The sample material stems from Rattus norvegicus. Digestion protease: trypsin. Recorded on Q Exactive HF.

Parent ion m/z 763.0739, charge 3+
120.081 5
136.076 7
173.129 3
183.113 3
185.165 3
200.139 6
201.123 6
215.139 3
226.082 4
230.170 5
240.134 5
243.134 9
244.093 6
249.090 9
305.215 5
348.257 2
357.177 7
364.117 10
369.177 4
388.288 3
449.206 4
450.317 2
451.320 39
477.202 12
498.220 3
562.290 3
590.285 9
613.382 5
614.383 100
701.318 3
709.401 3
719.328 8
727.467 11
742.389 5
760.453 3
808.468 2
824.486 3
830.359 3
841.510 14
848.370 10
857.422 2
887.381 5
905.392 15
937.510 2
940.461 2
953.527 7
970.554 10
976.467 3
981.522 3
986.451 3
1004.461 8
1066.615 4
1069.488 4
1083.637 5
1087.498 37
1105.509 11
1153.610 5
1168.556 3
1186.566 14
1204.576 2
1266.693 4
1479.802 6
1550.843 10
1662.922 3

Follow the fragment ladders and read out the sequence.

The precursor m/z of 763.0739 at charge 3+ translates to a neutral mass of 2286.200 Da.

Starting from water plus a proton (19.018), the y series reads from the C-terminus:
y1 451.320: +432.302 = K(+304.21)
y2 614.383: +163.063 = Y
y3 727.467: +113.084 = L/I
y4 841.510: +114.043 = N
y5 970.554: +129.044 = E
y6 1083.637: +113.083 = L/I
From the last y ion up to MH+: 1203.57 = a gap, not read here

Starting from a proton (1.007), the b series reads from the N-terminus:
b2 249.090: +248.083 = maybe M(+15.99) + T; order not shown
b3 364.117: +115.027 = D
b4 477.202: +113.085 = L/I
b5 590.285: +113.083 = L/I
b6 719.328: +129.043 = E
b7 848.370: +129.042 = E
b8 905.392: +57.022 = G
b9 1004.461: +99.069 = V
b10 1105.509: +101.048 = T
b11 1204.576: +99.067 = V

Result: <248.083>DLLEEGVTVLENLYK[+304.2071], incomplete where a mass is shown. Read L as L or I.

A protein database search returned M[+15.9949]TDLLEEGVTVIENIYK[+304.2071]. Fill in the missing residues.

248.083 Da is M[+15.9949]T, whose residues add up to 248.083.
Its calculated mass is 2286.199 Da, and the precursor gives 2286.200.

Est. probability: 99%
What each peak is: 136.076 is imm Y | 173.129 is int VT-CO | 183.113 is int VT-H2O | 201.123 is int VT | 215.139 is int LE-CO | 226.082 is int EN-H2O | 243.134 is int LE | 244.093 is int EN | 249.090 is b2 | 305.215 is whole tag | 357.177 is int IEN | 364.117 is b3 | 449.206 is a4 | 451.320 is y1 | 477.202 is b4 | 562.290 is a5 | 590.285 is b5 | 614.383 is y2 | 701.318 is b6-H2O | 719.328 is b6 | 727.467 is y3 | 824.486 is y4-NH3 | 830.359 is b7-H2O | 841.510 is y4 | 848.370 is b7 | 887.381 is b8-H2O | 905.392 is b8 | 940.461 is b9-CH4SO | 953.527 is y5-NH3 | 970.554 is y5 | 976.467 is a9 | 986.451 is b9-H2O | 1004.461 is b9 | 1066.615 is y6-NH3 | 1083.637 is y6 | 1087.498 is b10-H2O | 1105.509 is b10 | 1186.566 is b11-H2O | 1204.576 is b11